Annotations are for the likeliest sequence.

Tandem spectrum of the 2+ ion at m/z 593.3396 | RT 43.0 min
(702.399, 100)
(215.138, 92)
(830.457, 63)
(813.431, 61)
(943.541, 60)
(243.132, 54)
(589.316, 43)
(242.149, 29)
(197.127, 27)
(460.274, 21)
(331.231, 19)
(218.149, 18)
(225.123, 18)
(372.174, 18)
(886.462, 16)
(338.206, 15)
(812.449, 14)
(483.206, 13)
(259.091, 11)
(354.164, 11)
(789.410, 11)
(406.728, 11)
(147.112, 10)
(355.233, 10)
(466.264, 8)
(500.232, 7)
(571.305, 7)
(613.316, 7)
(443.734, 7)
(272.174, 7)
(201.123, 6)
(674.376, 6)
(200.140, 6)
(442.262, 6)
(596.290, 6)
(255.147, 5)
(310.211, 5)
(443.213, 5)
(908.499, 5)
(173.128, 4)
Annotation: 702.399 is y6 | 215.138 is a2 | 830.457 is y7 | 813.431 is y7-17 | 943.541 is y8 | 243.132 is b2 | 589.316 is y5 | 242.149 is internal-LQ | 460.274 is y4 | 331.231 is y3 | 218.149 is y2 | 225.123 is b2-18 | 372.174 is internal-LEE | 338.206 is b3-18 | 812.449 is y7-18 | 259.091 is internal-EE | 354.164 is internal-LEE-18 | 406.728 is y7-18^2 | 147.112 is y1 | 355.233 is internal-LLQ | 466.264 is b4-18 | 500.232 is internal-QLEE | 571.305 is y5-18 | 201.123 is y2-17 | 200.140 is y2-18 | 442.262 is y4-18 | 443.213 is internal-EELA
Candidate: ELLQLEELAK
Match confidence: 99%
Could also be: none close
Modified residues: none; Formula: C53H92N12O18; Mass error: -0.5 ppm; Explained intensity: 86%; Backbone bonds with an ion: 8 of 9; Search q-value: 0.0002; Neutral mass: 1184.665 Da; Order taken from the database: E1-L2

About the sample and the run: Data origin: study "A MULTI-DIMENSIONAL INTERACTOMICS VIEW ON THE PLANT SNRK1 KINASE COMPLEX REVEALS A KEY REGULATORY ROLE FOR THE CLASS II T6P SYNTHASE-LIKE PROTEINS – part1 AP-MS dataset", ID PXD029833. Sample source (organism): Arabidopsis thaliana. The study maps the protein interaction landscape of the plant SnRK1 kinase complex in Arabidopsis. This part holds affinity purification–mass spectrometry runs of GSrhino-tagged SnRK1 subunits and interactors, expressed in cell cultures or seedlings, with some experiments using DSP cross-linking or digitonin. The peptides come from proteins digested with trypsin.